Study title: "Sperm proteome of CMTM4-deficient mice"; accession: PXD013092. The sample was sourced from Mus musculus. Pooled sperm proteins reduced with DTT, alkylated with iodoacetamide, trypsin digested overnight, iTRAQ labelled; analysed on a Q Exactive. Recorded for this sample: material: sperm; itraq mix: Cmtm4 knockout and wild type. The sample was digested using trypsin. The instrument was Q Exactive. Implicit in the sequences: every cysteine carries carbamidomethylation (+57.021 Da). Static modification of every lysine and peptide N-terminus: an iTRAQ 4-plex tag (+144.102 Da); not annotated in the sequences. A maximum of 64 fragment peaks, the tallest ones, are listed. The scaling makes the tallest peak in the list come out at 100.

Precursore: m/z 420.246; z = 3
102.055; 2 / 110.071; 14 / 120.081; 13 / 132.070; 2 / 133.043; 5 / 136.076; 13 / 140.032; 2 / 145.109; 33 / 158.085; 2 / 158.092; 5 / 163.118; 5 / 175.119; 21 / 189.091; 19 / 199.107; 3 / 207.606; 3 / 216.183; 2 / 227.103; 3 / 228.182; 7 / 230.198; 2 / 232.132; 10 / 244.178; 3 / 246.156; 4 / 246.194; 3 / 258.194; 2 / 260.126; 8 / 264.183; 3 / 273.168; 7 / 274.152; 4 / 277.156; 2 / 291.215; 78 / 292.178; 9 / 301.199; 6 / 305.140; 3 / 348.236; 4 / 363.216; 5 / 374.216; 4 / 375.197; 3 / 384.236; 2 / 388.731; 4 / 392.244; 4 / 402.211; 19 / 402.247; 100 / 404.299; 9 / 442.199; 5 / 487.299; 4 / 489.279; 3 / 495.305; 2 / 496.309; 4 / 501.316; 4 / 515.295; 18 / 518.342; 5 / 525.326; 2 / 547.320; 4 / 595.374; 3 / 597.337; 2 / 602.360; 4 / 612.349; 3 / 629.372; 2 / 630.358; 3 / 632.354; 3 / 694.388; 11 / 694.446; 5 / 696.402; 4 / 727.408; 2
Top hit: QELPENLK
Confidence: almost certain, 99%
Modifications: only the fixed ones; Calculated mass: 1257.7172 Da; Share of listed intensity explained: 36%; Cleavages seen: 7 of 7; Residues whose order the peaks leave open: none
Identified fragments: 291.22 [y(1) +K] | 404.30 [y(2) +L] | 518.34 [y(3) +N] | 273.17 [b(1) +Q] | 402.21 [b(2) +E] | 515.30 [b(3) +L] | 612.35 [b(4) +P] | 501.32 [y(3)-NH3] | 629.37 [y(4)-H2O] | 630.36 [y(4)-NH3] | 727.41 [y(5)-NH3] | 374.22 [a(2)] | 487.30 [a(3)] | 102.06 [immonium E] | 145.11 [cleaved tag]